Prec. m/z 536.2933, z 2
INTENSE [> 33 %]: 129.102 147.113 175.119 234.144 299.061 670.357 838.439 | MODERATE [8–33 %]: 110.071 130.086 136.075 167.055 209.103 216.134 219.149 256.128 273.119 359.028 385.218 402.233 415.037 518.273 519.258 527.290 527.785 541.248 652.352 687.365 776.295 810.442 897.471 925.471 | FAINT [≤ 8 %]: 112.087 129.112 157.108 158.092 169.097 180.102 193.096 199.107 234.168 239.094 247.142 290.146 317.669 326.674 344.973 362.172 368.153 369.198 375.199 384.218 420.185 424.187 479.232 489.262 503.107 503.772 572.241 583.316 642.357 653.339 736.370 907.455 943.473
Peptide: RVEPTSPASK
Estimated confidence: 99%
Runners-up: n/a
Mods: none
Elemental formula: C45H78N14O16
Mass error: +0.0 ppm
Bonds covered: 5 of 9
Residues the ladder does not order: R1-E3, P4-T5, P7-A8
Fragment assignments: 147.113 -> y1 | 234.144 -> y2 | 402.233 -> y4 | 489.262 -> y5 | 687.365 -> y7 | 385.218 -> b3 | 583.316 -> b5 | 838.439 -> b8 | 925.471 -> b9 | 129.102 -> y1-H2O | 130.086 -> y1-NH3 | 216.134 -> y2-H2O | 897.471 -> y9-H2O | 326.674 -> b6-H2O++ | 375.199 -> b7-H2O++ | 907.455 -> b9-H2O | 129.112 -> a1 | 810.442 -> a8 | 527.290 -> precursor-H2O++ | 169.097 -> internal-PA | 199.107 -> internal-PT | 256.128 -> internal-SPA | 112.087 -> imm(R-NH3)

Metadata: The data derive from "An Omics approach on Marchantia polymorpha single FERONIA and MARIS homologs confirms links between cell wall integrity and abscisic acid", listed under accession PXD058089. The sample was taken from Marchantia polymorpha. Sample details: run type: fraction series; material: thallus with rhizoids; pooled conditions: Tak-1, Tak-2, Mpfer-1, Mpmri-1; extract: strong cation exchange fractionation; fraction: SCX fraction 8. Digestion protease: trypsin. For these measurements the instrument was Q Exactive Plus and fragmentation was done by HCD.